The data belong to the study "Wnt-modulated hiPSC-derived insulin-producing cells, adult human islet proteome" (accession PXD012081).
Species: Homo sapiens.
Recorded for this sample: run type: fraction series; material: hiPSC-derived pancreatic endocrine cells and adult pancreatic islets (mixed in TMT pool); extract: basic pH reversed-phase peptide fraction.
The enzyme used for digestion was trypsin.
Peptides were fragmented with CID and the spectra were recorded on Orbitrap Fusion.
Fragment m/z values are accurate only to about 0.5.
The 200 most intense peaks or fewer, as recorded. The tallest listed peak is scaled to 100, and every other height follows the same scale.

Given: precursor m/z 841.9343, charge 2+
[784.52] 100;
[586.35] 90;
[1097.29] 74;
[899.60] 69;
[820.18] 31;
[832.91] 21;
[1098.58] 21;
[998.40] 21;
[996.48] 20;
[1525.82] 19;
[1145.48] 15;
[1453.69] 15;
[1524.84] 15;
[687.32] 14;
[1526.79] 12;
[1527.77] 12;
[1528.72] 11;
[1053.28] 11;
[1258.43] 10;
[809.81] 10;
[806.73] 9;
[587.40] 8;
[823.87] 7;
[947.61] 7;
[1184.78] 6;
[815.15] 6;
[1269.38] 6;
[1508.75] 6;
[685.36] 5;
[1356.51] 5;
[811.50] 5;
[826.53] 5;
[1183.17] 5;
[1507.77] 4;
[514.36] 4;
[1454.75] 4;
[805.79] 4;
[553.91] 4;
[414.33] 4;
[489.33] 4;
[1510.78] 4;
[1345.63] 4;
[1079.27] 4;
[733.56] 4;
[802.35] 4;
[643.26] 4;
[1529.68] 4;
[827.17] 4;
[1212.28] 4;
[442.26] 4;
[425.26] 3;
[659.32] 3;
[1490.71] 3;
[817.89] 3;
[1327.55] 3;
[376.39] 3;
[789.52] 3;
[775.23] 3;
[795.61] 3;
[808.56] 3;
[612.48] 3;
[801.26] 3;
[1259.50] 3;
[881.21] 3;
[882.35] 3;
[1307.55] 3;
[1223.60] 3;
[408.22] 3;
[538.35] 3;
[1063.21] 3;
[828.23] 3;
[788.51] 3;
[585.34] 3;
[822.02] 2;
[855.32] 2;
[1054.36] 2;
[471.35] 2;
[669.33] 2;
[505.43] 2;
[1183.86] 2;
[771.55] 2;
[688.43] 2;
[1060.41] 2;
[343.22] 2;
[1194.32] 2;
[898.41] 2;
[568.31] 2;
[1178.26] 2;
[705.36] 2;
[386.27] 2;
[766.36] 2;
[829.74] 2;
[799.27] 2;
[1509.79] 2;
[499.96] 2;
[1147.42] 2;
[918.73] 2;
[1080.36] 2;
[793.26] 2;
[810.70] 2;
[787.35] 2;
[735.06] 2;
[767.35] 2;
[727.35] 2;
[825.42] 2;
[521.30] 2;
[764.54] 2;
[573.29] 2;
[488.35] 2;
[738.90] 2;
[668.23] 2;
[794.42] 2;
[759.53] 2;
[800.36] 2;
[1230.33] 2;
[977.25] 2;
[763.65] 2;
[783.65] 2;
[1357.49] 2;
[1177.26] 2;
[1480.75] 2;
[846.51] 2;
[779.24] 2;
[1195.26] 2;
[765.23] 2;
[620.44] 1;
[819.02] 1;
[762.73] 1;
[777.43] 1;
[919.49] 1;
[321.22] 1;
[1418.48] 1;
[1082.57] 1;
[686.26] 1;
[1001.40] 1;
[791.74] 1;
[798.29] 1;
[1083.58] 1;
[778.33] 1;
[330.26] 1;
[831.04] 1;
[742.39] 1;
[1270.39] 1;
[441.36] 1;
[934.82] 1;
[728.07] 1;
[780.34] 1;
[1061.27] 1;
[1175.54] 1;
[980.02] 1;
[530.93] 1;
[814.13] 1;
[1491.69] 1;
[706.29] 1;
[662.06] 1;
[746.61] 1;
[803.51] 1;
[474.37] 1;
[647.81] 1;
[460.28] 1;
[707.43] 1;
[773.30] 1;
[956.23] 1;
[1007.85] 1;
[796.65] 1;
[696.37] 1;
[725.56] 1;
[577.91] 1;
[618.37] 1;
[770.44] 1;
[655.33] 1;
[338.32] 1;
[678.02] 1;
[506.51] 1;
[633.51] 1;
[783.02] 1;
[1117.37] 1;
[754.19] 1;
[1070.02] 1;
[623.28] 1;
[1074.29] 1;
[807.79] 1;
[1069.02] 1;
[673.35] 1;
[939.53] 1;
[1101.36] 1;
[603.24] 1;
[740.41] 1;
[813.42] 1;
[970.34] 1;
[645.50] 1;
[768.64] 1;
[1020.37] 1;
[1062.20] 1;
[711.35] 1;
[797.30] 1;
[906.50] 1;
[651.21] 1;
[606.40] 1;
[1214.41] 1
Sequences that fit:
#1 [TMT6plex]-PSGDTPDVFISYR [almost certain, 99%]
PTMs: a TMT 6/10/11-plex tag on the N-terminus; Mass error: +1.5 ppm; Explained intensity: 51%; Bonds covered: 12 of 12; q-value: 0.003; Organism: Homo sapiens; Residues whose order the peaks leave open: none
Peak assignments:
m/z 784.52: y6
m/z 586.35: b4
m/z 1097.29: y9
m/z 899.60: y7
m/z 832.91: precursor-H2O²⁺
m/z 998.40: b8
m/z 996.48: y8
m/z 1145.48: b9
m/z 687.32: b5
m/z 1258.43: b10
m/z 587.40: b4 M+1
m/z 1508.75: b12
m/z 685.36: y5
m/z 1356.51: y12
m/z 414.33: b2
m/z 1345.63: b11
m/z 425.26: y3
m/z 659.32: a5
m/z 1490.71: b12-H2O
m/z 1327.55: b11-H2O
m/z 1259.50: b10 M+1
m/z 408.22: y3-NH3
m/z 538.35: y4
m/z 471.35: b3
m/z 669.33: b5-H2O
m/z 688.43: b5 M+1
m/z 568.31: b4-H2O
m/z 386.27: a2
m/z 1509.79: b12 M+1
m/z 1357.49: y12 M+1
m/z 686.26: y5 M+1
m/z 1491.69: b12-H2O M+1